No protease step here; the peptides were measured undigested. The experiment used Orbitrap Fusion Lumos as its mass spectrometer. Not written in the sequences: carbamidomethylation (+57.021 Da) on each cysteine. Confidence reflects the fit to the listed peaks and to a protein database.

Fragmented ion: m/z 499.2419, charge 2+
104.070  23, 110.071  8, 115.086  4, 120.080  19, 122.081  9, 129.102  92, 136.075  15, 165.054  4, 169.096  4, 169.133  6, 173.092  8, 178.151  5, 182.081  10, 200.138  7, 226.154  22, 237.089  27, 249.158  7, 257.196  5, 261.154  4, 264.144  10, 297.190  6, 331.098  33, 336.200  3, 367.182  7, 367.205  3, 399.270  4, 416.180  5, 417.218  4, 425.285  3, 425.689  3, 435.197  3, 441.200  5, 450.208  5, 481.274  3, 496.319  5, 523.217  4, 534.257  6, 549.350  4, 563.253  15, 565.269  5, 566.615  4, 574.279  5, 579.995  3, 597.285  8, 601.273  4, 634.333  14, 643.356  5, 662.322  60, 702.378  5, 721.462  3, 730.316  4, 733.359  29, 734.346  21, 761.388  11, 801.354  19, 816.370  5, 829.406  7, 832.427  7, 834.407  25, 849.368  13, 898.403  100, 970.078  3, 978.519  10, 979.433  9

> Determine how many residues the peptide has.
It has 9 residues.

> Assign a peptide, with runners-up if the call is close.
* VPAEHQVAM(+15.99) (confident)

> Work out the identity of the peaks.
898.403 y8
662.322 b6
237.089 y2
834.407 y8-64
801.354 y7
563.253 internal-PAEHQ
761.388 b7
110.071 immonium H
173.092 y2-64
832.427 b8
169.133 a2
601.273 y5
730.316 y6
435.197 internal-PAEH